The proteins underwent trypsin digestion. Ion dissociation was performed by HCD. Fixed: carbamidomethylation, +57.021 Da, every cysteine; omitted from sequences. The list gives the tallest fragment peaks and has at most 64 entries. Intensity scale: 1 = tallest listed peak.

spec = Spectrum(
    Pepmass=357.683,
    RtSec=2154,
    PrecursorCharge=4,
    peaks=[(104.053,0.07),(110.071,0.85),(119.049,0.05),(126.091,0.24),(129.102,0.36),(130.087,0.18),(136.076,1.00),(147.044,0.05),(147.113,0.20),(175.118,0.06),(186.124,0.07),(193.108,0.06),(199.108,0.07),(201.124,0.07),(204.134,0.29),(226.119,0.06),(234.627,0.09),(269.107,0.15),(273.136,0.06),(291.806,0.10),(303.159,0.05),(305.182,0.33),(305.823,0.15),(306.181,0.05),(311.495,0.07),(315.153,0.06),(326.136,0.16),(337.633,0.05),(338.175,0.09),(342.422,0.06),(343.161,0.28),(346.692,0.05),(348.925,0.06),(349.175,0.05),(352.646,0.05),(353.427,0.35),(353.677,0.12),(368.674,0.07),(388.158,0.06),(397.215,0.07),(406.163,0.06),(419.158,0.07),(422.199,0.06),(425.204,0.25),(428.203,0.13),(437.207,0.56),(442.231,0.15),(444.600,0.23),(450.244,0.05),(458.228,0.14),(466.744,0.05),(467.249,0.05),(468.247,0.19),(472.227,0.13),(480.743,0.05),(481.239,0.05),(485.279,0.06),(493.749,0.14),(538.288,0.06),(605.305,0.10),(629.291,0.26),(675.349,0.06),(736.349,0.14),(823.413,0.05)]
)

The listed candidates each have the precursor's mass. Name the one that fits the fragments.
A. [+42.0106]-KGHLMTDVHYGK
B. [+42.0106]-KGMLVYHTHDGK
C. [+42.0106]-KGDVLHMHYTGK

C.

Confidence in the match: 0.99
Ions assigned:
imm(Y)	136.076
imm(H)	110.071
y7++	437.207
y1-H2O	129.102
p-NH3++++	353.427
y3	305.182
y2	204.134
b3	343.161
b4-NH3	425.204
y1	147.113
y4	468.247
y1-NH3	130.087
b3-NH3	326.136
b4	442.231
internal HM	269.107
y8++	493.749
y6	736.349
y7-H2O++	428.203
b8-NH3++	472.227
p-NH3++++ isotope	353.677
y5	605.305
y7+++	291.806
b6-NH3++	338.175
y4++	234.627
y2-H2O	186.124
imm(M)	104.053
y6++	368.674
b5-NH3	538.288
b6-NH3	675.349
b8++	480.743
b6++	346.692
b7	823.413
y5++	303.159